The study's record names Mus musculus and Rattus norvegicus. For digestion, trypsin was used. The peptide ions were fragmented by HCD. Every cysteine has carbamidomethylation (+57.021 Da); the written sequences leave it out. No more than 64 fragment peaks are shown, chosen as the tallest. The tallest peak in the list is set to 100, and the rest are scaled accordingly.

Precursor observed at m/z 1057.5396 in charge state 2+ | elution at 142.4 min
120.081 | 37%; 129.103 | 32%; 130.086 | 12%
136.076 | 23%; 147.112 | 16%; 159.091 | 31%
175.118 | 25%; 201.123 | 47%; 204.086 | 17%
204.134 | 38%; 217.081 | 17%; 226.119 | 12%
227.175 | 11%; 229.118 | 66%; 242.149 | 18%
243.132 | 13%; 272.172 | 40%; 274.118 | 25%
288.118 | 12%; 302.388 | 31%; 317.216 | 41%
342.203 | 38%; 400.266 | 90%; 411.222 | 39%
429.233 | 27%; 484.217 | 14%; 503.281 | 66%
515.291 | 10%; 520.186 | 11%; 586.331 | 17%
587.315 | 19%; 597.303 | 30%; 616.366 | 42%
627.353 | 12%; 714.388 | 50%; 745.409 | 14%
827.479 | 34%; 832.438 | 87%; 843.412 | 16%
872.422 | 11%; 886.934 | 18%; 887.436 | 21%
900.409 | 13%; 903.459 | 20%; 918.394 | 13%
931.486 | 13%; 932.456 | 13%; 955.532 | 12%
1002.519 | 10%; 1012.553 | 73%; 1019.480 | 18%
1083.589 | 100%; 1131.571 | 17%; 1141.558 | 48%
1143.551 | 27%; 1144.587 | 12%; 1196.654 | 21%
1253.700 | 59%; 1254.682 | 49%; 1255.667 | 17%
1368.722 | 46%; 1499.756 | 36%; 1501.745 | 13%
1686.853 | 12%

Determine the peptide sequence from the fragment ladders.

The 2+ precursor ion, m/z 1057.5396, has neutral mass 2113.065 Da.

In the y series, reading runs from the C-terminus and begins at water plus a proton (19.018):
y1 175.118: +156.100 = R
y2 272.172: +97.054 = P
y3 400.266: +128.094 = K
y4 515.291: +115.025 = D
y5 586.331: +71.040 = A
y? 714.388: +128.057 = a gap that fits Q, or A + G (order open)
y? 827.479: +113.091 = L/I
y? 955.532: +128.053 = Q
y? 1012.553: +57.021 = G
y? 1083.589: +71.036 = A
y? 1196.654: +113.065 = L/I
y? 1368.722: +172.068 = a gap that fits A + T, or D + G (order open)
y? 1499.756: +131.034 = M
The gap from the last y ion to the whole peptide (MH+) is 614.32, which corresponds to residues not identified by this step

Reading from the N-terminal end, the b series starts at a proton (1.007):
b2 229.118: +228.111 = a gap that fits D + L/I, or E + V, or M + P (order open)
b3 342.203: +113.085 = L/I
b4 429.233: +87.030 = S
b? 918.394: +489.161 = residues not identified by this step

Across the two ladders, b 429.233 to the complement of y 1499.756: 186.09 = W

These singly charged ions give only part of the sequence: [228.111 Da]LSWM[172.068 Da]LAGQL[128.057 Da]ADKPR. L stands for leucine or isoleucine, which have the same mass.

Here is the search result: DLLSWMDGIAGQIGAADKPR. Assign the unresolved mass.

DL weighs 228.111, for the gap of 228.111.
DG weighs 172.048, for the gap of 172.068.
GA weighs 128.059, for the gap of 128.057.
Whole peptide: calculated 2113.063 Da, measured 2113.065.

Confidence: 99%
Fragment ions:
1083.589	y11
400.266	y3
1012.553	y10
229.118	b2
1253.700	y13
714.388	y7
201.123	a2
1368.722	y14
272.172	y2
411.222	b4-H2O
342.203	b3
1499.756	y15
827.479	y8
159.091	imm. W
597.303	b5-H2O
429.233	b4
175.118	y1
274.118	int. SW
1196.654	y12
887.436	y17^2 iso1
242.149	int. QI
886.934	y17^2
586.331	y5
843.412	y16^2
918.394	b8
955.532	y9
627.353	y13^2
227.175	int. LL
520.186	int. SWMD
515.291	y4